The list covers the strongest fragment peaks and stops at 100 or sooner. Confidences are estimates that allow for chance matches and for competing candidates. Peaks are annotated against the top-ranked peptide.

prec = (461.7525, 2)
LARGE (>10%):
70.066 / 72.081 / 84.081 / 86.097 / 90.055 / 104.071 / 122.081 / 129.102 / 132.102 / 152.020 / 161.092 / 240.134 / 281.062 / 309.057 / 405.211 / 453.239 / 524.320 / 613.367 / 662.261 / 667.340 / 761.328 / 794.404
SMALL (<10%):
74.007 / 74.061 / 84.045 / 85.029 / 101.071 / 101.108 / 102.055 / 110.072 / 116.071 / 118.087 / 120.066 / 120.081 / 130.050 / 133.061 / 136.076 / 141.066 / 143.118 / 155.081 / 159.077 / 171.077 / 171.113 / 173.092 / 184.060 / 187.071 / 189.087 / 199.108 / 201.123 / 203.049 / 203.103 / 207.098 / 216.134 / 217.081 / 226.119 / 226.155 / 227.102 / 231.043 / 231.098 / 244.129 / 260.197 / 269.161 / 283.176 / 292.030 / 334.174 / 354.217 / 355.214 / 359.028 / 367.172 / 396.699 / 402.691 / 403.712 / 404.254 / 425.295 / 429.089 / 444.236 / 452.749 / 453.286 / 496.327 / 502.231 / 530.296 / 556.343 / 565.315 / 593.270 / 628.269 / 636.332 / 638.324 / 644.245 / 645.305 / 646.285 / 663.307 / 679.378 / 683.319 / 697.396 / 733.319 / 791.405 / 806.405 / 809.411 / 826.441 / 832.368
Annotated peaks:
- y1 +L, 132.102
- y2 +K, 260.197
- y4 +GS, 404.254
- y6 +FQ, 679.378
- y7 +D, 794.404
- b2 +KD, 244.129
- b6, 663.307
- b7 +K, 791.405
- b2-H2O, 226.119
- b2-NH3, 227.102
- b4-NH3, 502.231
- b6-H2O, 645.305
- b6-NH3, 646.285
- a1, 101.108
- a2, 216.134
- precursor-H2O++, 452.749
- precursor-NH3++, 453.239
- Q-NH3 immonium, 84.045
- K-NH3 immonium, 84.081
- L/I immonium, 86.097
- Q immonium, 101.071
- F immonium, 120.081
Best hit: KDFQGSKL
Estimated probability: 99%
Close rivals: none
Molecular formula: C41H67N11O13
Calculated mass: 921.4920 Da
Precursor mass error: -1.7 ppm
Bonds covered: 5 of 7
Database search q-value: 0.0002
Precursor neutral mass: 921.490 Da
Order not fixed by the main ion series: F3-Q4, G5-S6

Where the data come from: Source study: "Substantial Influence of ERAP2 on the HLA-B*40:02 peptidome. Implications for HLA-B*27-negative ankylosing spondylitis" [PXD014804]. Taxonomy: Homo sapiens. Sample details: strain: HMy2.C1R transfected with HLA-B*40:02; material: B lymphoblastoid cells; extract: HLA class I-bound peptides (W6/32 immunoaffinity, acid elution). A protease was not used on the sample before the peptides were measured. Recorded with HCD fragmentation (instrument: Q Exactive).